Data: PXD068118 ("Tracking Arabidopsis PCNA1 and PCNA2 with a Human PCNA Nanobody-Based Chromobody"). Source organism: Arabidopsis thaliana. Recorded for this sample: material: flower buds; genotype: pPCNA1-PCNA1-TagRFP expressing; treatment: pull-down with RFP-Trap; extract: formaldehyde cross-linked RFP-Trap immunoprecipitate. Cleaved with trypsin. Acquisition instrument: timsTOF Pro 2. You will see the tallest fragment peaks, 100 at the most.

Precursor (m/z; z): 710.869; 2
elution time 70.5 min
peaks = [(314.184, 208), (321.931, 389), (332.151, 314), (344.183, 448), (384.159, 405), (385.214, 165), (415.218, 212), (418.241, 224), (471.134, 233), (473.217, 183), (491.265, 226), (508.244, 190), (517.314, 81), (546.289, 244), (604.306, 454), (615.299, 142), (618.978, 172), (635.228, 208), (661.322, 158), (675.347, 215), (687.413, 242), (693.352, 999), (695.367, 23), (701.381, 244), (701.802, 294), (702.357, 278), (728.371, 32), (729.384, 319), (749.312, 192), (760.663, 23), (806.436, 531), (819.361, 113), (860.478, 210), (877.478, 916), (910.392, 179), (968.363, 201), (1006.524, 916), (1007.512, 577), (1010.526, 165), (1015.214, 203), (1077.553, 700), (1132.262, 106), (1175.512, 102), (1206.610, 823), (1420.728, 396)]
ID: TLEAEALFEELR
Conf.: confident
PTMs: none | Chemical formula: C63H101N15O22 | Calculated mass: 1419.7246 Da | Share of listed intensity explained: 50% | Cleavages seen: 7 of 11 | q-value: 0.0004 | Observed mass: 1419.723 Da | Order not shown by the fragments: T1-L2, E9-R12
Peaks accounted for:
344.183: b3
415.218: b4
546.289: y4
615.299: b6
675.347: y5-H2O
693.352: y5
702.357: precursor-NH3++
728.371: b7
806.436: y6
877.478: y7
1006.524: y8
1077.553: y9
1206.610: y10
1420.728: precursor